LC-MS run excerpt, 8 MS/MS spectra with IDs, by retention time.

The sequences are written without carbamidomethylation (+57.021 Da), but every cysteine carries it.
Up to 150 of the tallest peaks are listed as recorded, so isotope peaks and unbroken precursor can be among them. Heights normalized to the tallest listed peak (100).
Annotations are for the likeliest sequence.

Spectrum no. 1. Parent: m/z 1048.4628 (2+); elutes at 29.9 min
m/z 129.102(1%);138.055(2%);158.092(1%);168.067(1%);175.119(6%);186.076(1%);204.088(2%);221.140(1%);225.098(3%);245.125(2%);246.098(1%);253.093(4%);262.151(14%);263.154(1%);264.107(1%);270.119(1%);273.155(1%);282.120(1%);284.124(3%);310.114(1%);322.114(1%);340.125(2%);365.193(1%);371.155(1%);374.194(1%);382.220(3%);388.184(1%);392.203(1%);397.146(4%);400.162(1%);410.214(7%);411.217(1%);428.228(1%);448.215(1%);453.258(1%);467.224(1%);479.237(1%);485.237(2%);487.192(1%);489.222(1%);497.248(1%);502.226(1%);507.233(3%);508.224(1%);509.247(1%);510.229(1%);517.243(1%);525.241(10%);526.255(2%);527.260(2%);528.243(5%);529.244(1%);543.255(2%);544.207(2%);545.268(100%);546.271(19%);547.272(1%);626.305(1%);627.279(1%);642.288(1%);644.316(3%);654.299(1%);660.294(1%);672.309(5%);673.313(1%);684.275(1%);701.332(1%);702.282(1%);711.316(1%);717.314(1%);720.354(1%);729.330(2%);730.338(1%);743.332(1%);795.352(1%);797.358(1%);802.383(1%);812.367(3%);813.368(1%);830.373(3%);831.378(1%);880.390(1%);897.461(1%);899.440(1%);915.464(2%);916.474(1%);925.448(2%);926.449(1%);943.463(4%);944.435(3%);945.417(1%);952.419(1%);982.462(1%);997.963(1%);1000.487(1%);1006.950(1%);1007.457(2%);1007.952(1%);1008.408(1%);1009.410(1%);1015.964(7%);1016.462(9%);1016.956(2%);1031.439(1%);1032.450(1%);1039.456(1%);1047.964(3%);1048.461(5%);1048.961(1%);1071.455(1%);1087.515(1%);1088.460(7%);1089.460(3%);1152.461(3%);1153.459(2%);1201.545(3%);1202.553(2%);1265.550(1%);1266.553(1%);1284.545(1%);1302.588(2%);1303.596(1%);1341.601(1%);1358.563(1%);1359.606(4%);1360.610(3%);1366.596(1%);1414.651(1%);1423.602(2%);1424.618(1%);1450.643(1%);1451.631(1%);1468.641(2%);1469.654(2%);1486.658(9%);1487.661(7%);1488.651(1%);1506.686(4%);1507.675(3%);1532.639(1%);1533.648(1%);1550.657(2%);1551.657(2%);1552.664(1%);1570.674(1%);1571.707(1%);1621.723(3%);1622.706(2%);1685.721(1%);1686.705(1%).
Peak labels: 158.09 y1-NH3, 175.12 y1, 225.10 int(SH), 245.13 y2-NH3, 253.09 int(HD), 262.15 y2, 263.15 y2 iso1, 264.11 int(GSH-H2O), 273.16 b3, 282.12 int(GSH), 284.12 int(PGE), 322.11 int(SHD-H2O), 340.13 int(SHD), 371.16 int(PGES), 382.22 a4, 392.20 b4-H2O, 397.15 int(GSHD), 400.16 int(HDF), 410.21 b4, 411.22 b4 iso1, 448.22 y4, 487.19 int(SHDF), 497.25 a5, 507.23 b5-H2O, 525.24 b5, 527.26 y5-H2O, 528.24 y5-NH3, 529.24 y5-NH3 iso1, 545.27 y5, 546.27 y5 iso1, 547.27 y5 iso2, 642.29 y6-H2O, 644.32 a6, 654.30 b6-H2O, 660.29 y6, 672.31 b6, 673.31 b6 iso1, 701.33 a7, 711.32 b7-H2O, 729.33 b7, 730.34 b7 iso1, 743.33 y7-CH4SO, 802.38 a8, 812.37 b8-H2O, 813.37 b8-H2O iso1, 830.37 b8, 831.38 b8 iso1, 915.46 a9, 916.47 a9 iso1, 925.45 b9-H2O, 926.45 b9-H2O iso1, 943.46 b9, 982.46 b10-H2O, 1000.49 b10, 1008.41 y10, 1009.41 y10 iso1, 1015.96 precursor-CH4SO^2, 1016.46 precursor-CH4SO^2 iso1, 1016.96 precursor-CH4SO^2 iso2, 1031.44 y11-CH4SO, 1032.45 y11-CH4SO iso1, 1039.46 precursor-NH3^2, 1047.96 precursor^2, 1048.46 precursor^2 iso1, 1048.96 precursor^2 iso2, 1087.52 b11, 1088.46 y12-CH4SO, 1089.46 y12-CH4SO iso1, 1152.46 y12, 1153.46 y12 iso1, 1201.55 b13, 1202.55 b13 iso1, 1265.55 y13, 1266.55 y13 iso1, 1302.59 y14-CH4SO, 1303.60 y14-CH4SO iso1, 1359.61 y15-CH4SO, 1360.61 y15-CH4SO iso1, 1366.60 y14, 1423.60 y15, 1424.62 y15 iso1, 1486.66 b16-CH4SO, 1487.66 b16-CH4SO iso1, 1488.65 b16-CH4SO iso2, 1506.69 y16-CH4SO, 1532.64 b16-H2O, 1533.65 b16-NH3, 1550.66 b16, 1551.66 b16 iso1, 1552.66 b16 iso2, 1570.67 y16, 1685.72 y17
Peptide candidates:
* KGSHDFGTIGSGGSM(ox)DPGESR as its M+1 isotope, probability 0.99

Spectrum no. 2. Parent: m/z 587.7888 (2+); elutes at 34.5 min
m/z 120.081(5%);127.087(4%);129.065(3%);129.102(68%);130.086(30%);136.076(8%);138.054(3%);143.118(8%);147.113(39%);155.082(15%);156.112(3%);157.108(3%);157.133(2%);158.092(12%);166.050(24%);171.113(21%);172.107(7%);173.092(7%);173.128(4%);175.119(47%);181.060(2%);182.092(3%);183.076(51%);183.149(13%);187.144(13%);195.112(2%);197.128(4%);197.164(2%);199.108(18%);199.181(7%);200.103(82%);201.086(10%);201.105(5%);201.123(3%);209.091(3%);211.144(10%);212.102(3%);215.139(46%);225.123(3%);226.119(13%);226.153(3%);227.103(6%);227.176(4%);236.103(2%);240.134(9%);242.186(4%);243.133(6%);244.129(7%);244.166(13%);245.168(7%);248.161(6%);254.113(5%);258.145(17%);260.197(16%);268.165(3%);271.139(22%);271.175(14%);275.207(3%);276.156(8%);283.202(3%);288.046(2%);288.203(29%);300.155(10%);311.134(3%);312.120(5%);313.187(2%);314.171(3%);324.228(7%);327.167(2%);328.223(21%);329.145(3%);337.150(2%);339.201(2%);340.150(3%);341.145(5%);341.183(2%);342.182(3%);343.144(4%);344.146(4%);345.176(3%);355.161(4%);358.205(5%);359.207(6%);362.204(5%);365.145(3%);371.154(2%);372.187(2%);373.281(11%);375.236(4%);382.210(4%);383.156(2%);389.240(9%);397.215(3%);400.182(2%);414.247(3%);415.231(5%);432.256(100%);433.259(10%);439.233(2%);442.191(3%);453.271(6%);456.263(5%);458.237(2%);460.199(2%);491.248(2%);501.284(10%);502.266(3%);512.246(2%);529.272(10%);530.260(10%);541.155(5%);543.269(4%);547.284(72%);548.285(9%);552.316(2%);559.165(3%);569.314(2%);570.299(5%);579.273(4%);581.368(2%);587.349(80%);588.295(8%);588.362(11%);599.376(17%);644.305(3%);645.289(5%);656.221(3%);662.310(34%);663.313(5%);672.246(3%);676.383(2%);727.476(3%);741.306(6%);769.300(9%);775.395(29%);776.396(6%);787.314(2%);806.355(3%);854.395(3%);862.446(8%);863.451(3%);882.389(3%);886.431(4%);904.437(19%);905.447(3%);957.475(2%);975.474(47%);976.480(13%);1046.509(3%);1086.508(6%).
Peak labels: 157.11 y1-H2O, 158.09 y1-NH3, 172.11 a2, 173.09 int(AE-CO), 173.13 int(SL-CO), 175.12 y1, 182.09 b2-H2O, 183.08 b2-NH3, 200.10 b2, 201.09 int(AE), 201.11 b2 iso1, 201.12 int(SL), 215.14 int(EL-CO), 225.12 int(EL-H2O), 240.13 int(GSL-H2O), 243.13 int(EL), 254.11 b3-NH3, 258.15 int(GSL), 271.14 b3, 271.18 y2-NH3, 288.20 y2, 311.13 int(QAE-H2O), 314.17 int(AEL), 329.15 int(QAE), 344.15 int(LDN(deam)), 358.21 y3-NH3, 372.19 a4, 375.24 y3, 383.16 b4-NH3, 400.18 b4, 414.25 y4-H2O, 415.23 y4-NH3, 432.26 y4, 433.26 y4 iso1, 529.27 y5-H2O, 530.26 y5-NH3, 543.27 y10-H2O^2, 547.28 y5, 548.29 y5 iso1, 579.27 precursor-NH3^2, 644.31 y6-H2O, 645.29 y6-NH3, 662.31 y6, 663.31 y6 iso1, 775.40 y7, 776.40 y7 iso1, 886.43 y8-H2O, 904.44 y8, 905.45 y8 iso1, 975.47 y9, 976.48 y9 iso1, 1086.51 y10-NH3
Peptide candidates:
* AQAELDN(deam)GSLR, probability 0.99

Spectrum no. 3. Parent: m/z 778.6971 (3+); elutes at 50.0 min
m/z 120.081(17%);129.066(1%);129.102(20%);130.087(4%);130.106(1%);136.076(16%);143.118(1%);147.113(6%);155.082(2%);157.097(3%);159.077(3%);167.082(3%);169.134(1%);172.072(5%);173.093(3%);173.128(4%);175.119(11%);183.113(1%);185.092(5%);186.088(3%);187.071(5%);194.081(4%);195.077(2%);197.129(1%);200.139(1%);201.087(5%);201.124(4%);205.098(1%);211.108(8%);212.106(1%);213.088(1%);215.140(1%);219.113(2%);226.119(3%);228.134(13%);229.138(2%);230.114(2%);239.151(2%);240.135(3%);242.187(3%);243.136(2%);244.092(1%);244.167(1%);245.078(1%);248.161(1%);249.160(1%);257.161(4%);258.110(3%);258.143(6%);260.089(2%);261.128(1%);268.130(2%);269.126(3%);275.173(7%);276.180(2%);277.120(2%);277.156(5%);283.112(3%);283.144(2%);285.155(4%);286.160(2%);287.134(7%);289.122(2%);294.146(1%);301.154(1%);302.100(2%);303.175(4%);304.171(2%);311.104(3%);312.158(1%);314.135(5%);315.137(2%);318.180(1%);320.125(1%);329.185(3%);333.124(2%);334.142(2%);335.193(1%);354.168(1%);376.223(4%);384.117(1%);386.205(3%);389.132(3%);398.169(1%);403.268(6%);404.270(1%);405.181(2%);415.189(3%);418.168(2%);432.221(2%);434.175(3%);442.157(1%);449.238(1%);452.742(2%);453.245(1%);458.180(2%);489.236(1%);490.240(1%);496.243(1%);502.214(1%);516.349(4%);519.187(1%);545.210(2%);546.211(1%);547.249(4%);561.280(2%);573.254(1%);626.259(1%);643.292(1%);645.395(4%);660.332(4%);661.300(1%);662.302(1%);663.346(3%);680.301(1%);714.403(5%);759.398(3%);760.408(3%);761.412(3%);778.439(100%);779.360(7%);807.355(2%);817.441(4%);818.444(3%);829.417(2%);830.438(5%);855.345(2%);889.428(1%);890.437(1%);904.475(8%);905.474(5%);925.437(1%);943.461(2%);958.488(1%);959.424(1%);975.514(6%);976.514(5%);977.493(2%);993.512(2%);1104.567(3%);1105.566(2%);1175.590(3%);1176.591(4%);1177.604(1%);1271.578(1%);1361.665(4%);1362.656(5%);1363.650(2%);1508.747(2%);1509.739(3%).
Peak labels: 120.08 imm(F), 129.10 y1-H2O, 130.09 y1-NH3, 130.11 y1-H2O iso1, 136.08 imm(Y), 147.11 y1, 200.14 a2, 211.11 b2-NH3, 228.13 b2, 229.14 b2 iso1, 257.16 y2-H2O, 258.11 int(GEA), 258.14 y2-NH3, 260.09 int(SGD), 269.13 int(QTG-H2O), 275.17 y2, 287.13 int(QTG), 302.10 int(GDE), 312.16 b3-NH3, 329.19 b3, 333.12 int(GQM(ox)), 334.14 int(FGE), 386.21 b4, 389.13 int(SGDE), 403.27 y3, 404.27 y3 iso1, 405.18 int(FGEA), 434.18 int(TGQM(ox)), 452.74 y8^2, 453.25 y8^2 iso1, 496.24 b5-H2O, 516.35 y4, 643.29 b6-H2O, 645.40 y5, 661.30 b6, 662.30 b6 iso1, 760.41 y6, 761.41 y6 iso1, 817.44 y7, 818.44 y7 iso1, 904.48 y8, 905.47 y8 iso1, 958.49 y9-NH3, 975.51 y9, 976.51 y9 iso1, 1104.57 y10, 1105.57 y10 iso1, 1175.59 y11, 1176.59 y11 iso1, 1177.60 y11 iso2, 1361.67 y13, 1508.75 y14, 1509.74 y14 iso1
Peptide candidates:
* VQTGQM(ox)YFGEAEASGDELKQK as its M+2 isotope, probability 0.99

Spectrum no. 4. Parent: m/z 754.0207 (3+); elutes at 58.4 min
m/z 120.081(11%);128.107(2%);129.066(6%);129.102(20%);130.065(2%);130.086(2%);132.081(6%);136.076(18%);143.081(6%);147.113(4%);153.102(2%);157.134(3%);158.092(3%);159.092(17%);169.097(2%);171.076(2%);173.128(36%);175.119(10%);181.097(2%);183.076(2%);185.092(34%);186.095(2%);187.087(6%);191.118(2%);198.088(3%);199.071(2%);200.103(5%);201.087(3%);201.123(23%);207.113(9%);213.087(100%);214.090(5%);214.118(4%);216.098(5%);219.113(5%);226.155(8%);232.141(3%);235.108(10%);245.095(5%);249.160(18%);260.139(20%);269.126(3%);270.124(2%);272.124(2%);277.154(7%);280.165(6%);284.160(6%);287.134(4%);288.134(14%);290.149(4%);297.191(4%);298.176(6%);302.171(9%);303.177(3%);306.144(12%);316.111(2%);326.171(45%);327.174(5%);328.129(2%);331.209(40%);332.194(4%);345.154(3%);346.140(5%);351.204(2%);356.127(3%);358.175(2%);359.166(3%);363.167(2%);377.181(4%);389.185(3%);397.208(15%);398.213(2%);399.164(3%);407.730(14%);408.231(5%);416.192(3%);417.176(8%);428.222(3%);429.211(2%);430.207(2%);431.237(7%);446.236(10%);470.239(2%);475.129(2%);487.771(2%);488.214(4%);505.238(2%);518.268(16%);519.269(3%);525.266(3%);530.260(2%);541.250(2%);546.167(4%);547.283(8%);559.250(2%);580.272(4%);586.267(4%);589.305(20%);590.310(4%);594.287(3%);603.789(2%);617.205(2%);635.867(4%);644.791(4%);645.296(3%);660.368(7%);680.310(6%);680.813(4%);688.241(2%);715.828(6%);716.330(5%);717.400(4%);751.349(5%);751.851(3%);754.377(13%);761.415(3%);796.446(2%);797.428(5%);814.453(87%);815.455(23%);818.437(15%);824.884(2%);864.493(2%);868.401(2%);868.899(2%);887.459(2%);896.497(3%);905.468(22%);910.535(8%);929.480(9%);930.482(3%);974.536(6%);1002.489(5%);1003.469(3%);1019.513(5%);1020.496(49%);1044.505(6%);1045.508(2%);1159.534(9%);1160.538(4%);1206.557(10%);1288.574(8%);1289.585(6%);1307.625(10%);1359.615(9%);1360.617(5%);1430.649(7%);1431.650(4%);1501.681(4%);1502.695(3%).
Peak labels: 120.08 imm(F), 129.07 int(GA), 143.08 int(AA), 158.09 y1-NH3, 175.12 y1, 183.08 int(AE-H2O), 185.09 a2, 186.10 a2 iso1, 191.12 int(FA-CO), 198.09 int(QS-H2O), 200.10 int(AQ), 201.09 int(AE), 207.11 int(SF-CO), 213.09 b2, 214.09 b2 iso1, 214.12 int(AAA), 216.10 int(QS), 219.11 int(FA), 226.16 int(PK), 232.14 y2, 235.11 int(SF), 269.13 int(AQS-H2O), 272.12 int(AAE), 287.13 int(AQS), 288.13 int(SFA-H2O), 290.15 int(FAA), 297.19 int(PKA), 298.18 a3, 306.14 int(SFA), 316.11 int(AED), 326.17 b3, 327.17 b3 iso1, 345.15 int(QSF-H2O), 363.17 int(QSF), 377.18 int(SFAA), 397.21 b4, 398.21 b4 iso1, 407.73 y9^2, 408.23 y9^2 iso1, 431.24 y5, 475.13 int(EDDD), 518.27 y6, 519.27 y6 iso1, 525.27 b5, 580.27 y12^2, 589.31 y7, 590.31 y7 iso1, 594.29 b6-H2O, 644.79 y13^2, 645.30 y13^2 iso1, 680.31 y14^2, 680.81 y14^2 iso1, 715.83 y15^2, 716.33 y15^2 iso1, 717.40 y8, 751.35 y16^2, 751.85 y16^2 iso1, 796.45 y9-H2O, 797.43 y9-NH3, 814.45 y9, 815.46 y9 iso1, 824.88 y17^2, 868.40 y18^2, 868.90 y18^2 iso1, 929.48 y10, 930.48 y10 iso1, 1044.51 y11, 1045.51 y11 iso1, 1159.53 y12, 1160.54 y12 iso1, 1288.57 y13, 1289.59 y13 iso1, 1359.62 y14, 1360.62 y14 iso1, 1430.65 y15, 1431.65 y15 iso1, 1501.68 y16, 1502.70 y16 iso1
Peptide candidates:
* (+26)-ADIAQSFAAAEDDDPKASGAAGR, probability 0.90

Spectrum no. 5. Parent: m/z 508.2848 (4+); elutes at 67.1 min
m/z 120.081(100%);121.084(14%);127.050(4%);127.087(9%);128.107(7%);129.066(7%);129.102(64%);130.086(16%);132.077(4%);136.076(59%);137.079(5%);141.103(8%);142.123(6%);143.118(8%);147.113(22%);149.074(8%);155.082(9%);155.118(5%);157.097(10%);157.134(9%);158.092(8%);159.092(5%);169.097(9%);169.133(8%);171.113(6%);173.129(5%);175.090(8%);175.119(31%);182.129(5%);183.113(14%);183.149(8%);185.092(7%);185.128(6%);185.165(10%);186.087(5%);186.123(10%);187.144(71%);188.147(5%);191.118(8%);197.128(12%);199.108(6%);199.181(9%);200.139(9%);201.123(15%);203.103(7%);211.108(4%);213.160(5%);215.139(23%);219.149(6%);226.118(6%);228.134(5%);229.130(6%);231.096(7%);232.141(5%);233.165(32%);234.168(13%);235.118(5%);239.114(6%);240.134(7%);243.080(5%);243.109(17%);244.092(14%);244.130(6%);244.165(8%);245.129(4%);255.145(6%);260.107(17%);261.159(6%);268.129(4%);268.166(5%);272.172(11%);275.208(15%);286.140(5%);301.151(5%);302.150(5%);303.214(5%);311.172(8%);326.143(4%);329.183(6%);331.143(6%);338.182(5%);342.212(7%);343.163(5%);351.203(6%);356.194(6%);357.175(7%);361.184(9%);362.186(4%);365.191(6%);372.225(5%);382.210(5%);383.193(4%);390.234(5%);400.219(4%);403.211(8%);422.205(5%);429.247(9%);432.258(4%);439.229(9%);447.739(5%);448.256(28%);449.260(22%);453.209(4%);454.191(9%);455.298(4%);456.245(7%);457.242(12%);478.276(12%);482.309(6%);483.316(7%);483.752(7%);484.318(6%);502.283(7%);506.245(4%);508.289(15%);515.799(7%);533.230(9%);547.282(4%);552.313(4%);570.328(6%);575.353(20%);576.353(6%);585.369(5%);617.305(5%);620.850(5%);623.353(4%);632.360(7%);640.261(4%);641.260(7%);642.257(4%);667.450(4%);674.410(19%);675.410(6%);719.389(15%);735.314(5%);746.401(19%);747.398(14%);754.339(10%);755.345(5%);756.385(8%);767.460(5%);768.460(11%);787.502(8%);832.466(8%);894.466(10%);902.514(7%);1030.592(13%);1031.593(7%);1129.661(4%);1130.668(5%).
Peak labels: 129.10 y1-H2O, 130.09 y1-NH3, 147.11 y1, 187.14 a2, 188.15 a2 iso1, 197.13 b2-H2O, 215.14 b2, 228.13 int(IGG), 243.11 int(GGQ), 244.09 int(GAD), 244.17 a3, 275.21 y2, 301.15 int(GKD), 311.17 b4-H2O, 329.18 b4, 331.14 int(AMQ), 343.16 int(VGAD), 356.19 int(IGGQ), 357.18 int(GADL), 372.23 y3-H2O, 390.23 y3, 400.22 int(VGKD), 429.25 a5, 439.23 b5-H2O, 457.24 b5, 515.80 y10^2, 552.31 b6-H2O, 570.33 b6, 575.35 y5, 576.35 y5 iso1, 620.85 y12-NH3^2, 623.35 b7-H2O, 787.50 y7, 1030.59 y10, 1031.59 y10 iso1, 1129.66 y11, 1130.67 y11 iso1
Peptide candidates:
* TIGGQIAMQVGADLVGKDKK as its M+1 isotope, probability 0.99

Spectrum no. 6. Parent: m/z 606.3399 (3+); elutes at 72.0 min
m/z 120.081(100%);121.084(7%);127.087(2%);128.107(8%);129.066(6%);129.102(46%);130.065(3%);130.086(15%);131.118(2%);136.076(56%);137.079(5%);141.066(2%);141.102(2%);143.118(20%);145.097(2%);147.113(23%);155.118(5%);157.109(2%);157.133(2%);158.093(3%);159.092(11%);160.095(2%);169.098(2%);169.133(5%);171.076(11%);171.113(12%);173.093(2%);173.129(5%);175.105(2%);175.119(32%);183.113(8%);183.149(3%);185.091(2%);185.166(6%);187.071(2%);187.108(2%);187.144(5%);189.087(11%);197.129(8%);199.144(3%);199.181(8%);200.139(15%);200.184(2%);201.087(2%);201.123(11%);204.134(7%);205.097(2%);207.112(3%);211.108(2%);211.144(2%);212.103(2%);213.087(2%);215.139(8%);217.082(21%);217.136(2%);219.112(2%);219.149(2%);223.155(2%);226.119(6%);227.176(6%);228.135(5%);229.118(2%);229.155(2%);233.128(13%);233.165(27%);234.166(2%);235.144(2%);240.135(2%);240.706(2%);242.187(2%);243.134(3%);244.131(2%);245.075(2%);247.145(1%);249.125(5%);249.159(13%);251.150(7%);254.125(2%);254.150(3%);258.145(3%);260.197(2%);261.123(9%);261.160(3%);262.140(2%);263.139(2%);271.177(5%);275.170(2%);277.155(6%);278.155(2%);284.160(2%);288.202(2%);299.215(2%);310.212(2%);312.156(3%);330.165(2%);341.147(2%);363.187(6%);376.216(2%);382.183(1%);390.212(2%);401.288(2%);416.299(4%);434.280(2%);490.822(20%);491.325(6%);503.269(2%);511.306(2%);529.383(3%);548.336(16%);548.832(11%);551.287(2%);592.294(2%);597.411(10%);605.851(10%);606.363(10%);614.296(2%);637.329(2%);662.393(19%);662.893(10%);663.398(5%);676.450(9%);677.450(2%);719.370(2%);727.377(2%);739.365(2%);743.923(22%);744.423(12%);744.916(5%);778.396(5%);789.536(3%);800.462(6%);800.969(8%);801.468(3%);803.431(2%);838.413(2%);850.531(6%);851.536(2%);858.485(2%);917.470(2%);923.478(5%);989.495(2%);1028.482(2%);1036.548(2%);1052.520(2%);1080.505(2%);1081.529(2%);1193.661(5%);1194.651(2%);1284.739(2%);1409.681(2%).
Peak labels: 136.08 imm(Y), 137.08 imm(Y) iso1, 157.11 y1-H2O, 158.09 y1-NH3, 175.12 y1, 189.09 a2, 217.08 b2, 271.18 y2-NH3, 288.20 y2, 310.21 int(PVL), 312.16 b3-H2O, 330.17 b3, 401.29 y3, 434.28 y7^2, 490.82 y8^2, 491.33 y8^2 iso1, 548.34 y9^2, 597.41 y5, 662.39 y11^2, 662.89 y11^2 iso1, 663.40 y11^2 iso2, 743.92 y12^2, 744.42 y12^2 iso1, 800.46 y13^2, 800.97 y13^2 iso1, 801.47 y13^2 iso2, 850.53 y7-NH3, 851.54 y7-NH3 iso1, 1193.66 y10-NH3
Peptide candidates:
* TDIYLDDINRPVLIR as its M+1 isotope, probability 0.99

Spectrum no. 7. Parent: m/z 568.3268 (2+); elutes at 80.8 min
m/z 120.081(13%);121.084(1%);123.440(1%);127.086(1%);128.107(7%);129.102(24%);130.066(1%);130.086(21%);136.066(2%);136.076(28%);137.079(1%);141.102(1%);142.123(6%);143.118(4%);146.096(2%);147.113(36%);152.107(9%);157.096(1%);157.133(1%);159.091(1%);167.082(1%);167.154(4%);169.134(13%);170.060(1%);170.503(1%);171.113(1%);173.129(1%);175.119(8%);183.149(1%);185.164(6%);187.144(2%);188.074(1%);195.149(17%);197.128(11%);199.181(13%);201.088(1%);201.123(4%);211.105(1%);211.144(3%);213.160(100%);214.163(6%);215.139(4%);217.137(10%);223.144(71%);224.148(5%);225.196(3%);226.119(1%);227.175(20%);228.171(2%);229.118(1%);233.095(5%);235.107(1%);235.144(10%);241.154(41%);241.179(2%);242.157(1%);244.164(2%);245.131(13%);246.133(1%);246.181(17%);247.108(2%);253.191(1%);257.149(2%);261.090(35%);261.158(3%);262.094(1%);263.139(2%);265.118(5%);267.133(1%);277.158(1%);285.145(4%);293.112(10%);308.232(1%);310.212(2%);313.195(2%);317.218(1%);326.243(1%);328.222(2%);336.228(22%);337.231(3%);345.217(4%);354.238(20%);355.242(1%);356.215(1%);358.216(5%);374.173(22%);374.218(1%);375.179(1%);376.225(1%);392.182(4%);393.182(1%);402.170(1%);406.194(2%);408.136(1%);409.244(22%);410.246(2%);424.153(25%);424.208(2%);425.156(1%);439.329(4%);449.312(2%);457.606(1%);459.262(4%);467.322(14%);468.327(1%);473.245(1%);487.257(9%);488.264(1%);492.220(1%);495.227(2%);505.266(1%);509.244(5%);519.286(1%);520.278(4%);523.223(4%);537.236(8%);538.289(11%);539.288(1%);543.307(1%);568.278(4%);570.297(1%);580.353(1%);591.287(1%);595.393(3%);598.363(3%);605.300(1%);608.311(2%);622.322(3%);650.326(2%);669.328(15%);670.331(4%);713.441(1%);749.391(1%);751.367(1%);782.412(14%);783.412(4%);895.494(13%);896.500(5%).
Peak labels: 129.10 y1-H2O, 130.09 y1-NH3, 136.08 imm(Y), 137.08 imm(Y) iso1, 147.11 y1, 187.14 int(TL-CO), 197.13 int(TL-H2O), 199.18 int(LL-CO), 213.16 a2, 214.16 a2 iso1, 215.14 int(TL), 217.14 int(LM-CO), 223.14 b2-H2O, 224.15 b2-H2O iso1, 227.18 int(LL), 228.17 y2-H2O, 233.10 int(ME-CO), 235.14 int(YV-CO), 241.15 b2, 242.16 b2 iso1, 245.13 int(LM), 246.13 int(LM) iso1, 246.18 y2, 261.09 int(ME), 262.09 int(ME) iso1, 263.14 int(YV), 265.12 int(EY-CO), 293.11 int(EY), 310.21 int(TLL-H2O), 326.24 a3, 328.22 int(TLL), 336.23 b3-H2O, 337.23 b3-H2O iso1, 354.24 b3, 355.24 b3 iso1, 358.22 int(LLM), 374.17 int(LME), 375.18 int(LME) iso1, 392.18 int(EYV), 393.18 int(EYV) iso1, 409.24 y3, 410.25 y3 iso1, 424.15 int(MEY), 425.16 int(MEY) iso1, 439.33 a4, 449.31 b4-H2O, 459.26 int(TLLM), 467.32 b4, 468.33 b4 iso1, 487.26 int(LLME), 488.26 int(LLME) iso1, 520.28 y4-H2O, 523.22 int(MEYV), 537.24 int(LMEY), 538.29 y4, 539.29 y4 iso1, 580.35 b5-H2O, 598.36 b5, 669.33 y5, 670.33 y5 iso1, 782.41 y6, 783.41 y6 iso1, 895.49 y7, 896.50 y7 iso1
Peptide candidates:
* (+26)-ITLLMEYVK, probability 0.90

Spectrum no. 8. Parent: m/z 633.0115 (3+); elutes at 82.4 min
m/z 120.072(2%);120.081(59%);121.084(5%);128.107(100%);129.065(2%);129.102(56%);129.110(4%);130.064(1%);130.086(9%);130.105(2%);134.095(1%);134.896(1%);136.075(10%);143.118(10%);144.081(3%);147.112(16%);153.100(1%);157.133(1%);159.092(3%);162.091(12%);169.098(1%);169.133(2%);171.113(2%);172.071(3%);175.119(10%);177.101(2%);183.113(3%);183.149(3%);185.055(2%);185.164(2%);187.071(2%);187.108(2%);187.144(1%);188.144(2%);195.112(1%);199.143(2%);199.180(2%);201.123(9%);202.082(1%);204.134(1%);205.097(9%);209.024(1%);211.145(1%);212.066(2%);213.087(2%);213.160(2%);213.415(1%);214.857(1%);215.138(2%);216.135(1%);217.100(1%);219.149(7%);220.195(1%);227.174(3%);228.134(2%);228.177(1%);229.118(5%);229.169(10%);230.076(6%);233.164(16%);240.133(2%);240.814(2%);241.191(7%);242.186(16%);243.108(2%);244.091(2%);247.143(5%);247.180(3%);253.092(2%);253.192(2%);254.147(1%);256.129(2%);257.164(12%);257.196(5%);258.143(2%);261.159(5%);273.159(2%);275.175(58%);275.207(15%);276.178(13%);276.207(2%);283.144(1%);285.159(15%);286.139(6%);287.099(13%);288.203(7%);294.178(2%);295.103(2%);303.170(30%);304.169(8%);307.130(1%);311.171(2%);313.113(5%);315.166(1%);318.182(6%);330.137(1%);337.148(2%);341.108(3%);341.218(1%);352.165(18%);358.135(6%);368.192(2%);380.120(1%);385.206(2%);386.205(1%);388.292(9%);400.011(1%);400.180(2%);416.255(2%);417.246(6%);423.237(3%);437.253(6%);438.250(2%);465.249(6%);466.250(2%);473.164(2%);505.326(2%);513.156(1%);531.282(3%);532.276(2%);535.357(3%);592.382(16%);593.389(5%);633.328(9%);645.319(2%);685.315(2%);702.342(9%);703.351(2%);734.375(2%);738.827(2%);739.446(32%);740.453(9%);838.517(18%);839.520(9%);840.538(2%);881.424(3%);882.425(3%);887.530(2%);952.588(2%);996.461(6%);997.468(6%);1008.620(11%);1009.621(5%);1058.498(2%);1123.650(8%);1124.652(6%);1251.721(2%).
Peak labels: 120.08 imm(F), 121.08 imm(F) iso1, 129.10 a1, 130.09 y1-NH3, 147.11 y1, 243.11 int(NGA), 244.09 int(GAD), 257.20 y2-H2O, 275.21 y2, 276.21 y2 iso1, 286.14 int(DGL), 287.10 int(DNG), 304.17 b2, 318.18 int(GFL), 352.17 int(FGF), 358.14 int(DNGA), 385.21 int(DGLV), 388.29 y3, 400.18 int(IDNG), 417.25 b3, 465.25 int(FGFL), 466.25 int(FGFL) iso1, 532.28 b4, 535.36 y4, 592.38 y5, 593.39 y5 iso1, 739.45 y6, 740.45 y6 iso1, 838.52 y7, 839.52 y7 iso1, 1008.62 y9, 1009.62 y9 iso1, 1123.65 y10, 1124.65 y10 iso1, 1251.72 y12
Peptide candidates:
* (carb)-LFIDNGADGLVFGFLKK, probability 0.85

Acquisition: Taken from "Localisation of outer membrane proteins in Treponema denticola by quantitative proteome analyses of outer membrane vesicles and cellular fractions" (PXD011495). Taxonomy: Treponema denticola ATCC 35405. The sample: strain: ATCC 35405. The enzyme used for digestion was trypsin. What were the spectra measured on? Q Exactive.